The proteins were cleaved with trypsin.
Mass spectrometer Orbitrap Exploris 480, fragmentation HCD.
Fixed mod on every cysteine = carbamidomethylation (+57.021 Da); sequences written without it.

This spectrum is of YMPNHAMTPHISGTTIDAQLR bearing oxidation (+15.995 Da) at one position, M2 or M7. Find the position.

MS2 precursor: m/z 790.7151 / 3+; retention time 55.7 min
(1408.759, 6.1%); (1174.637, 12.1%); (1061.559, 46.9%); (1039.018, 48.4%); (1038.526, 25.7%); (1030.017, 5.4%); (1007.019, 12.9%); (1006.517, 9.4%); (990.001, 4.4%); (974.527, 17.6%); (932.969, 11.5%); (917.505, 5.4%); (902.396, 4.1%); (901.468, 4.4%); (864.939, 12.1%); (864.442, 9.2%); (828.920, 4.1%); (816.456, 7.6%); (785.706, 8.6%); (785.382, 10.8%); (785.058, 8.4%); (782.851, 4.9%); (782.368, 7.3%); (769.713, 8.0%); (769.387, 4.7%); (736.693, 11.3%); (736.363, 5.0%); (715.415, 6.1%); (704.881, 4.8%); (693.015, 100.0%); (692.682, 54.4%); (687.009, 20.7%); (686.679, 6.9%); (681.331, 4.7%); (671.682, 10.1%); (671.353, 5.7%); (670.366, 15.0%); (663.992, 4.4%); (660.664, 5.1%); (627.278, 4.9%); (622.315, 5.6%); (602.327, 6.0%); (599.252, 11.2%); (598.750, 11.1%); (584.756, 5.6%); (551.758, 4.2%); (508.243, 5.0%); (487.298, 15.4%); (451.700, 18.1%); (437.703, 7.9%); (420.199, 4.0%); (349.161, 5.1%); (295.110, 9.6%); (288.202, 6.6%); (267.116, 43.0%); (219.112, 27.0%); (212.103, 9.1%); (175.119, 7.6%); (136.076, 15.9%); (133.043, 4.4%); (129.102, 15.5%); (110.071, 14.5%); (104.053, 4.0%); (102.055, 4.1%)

site: M7 | peptide: YMPNHAM(ox)TPHISGTTIDAQLR. The observation of b2 at 295.110, y17^2 at 932.969 and y19^2 at 1038.526 is consistent with M7 and inconsistent with M2.

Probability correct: 99%
Fragment ions: immonium M = 104.053, immonium H = 110.071, immonium Y = 136.076, y1 = 175.119, a2 = 267.116, y2 = 288.202, b2 = 295.110, int. PNH = 349.161, int. PNHA = 420.199, y4 = 487.298, b10^2 = 598.750, b10^2 isotope = 599.252, y5 = 602.327, y19^3 = 692.682, y19^3 isotope = 693.015, y13^2 = 704.881, y6 = 715.415, y20^3 = 736.363, y20^3 isotope = 736.693, precursor-CH4SO^3 = 769.387, y7 = 816.456, y15^2 = 828.920, y16^2 = 864.442, y16^2 isotope = 864.939, y8 = 917.505, y17^2 = 932.969, y9 = 974.527, y18^2 = 990.001, y19-CH4SO^2 = 1006.517, y19-CH4SO^2 isotope = 1007.019, y19-NH3^2 = 1030.017, y19^2 = 1038.526, y19^2 isotope = 1039.018, y10 = 1061.559, y11 = 1174.637, y13 = 1408.759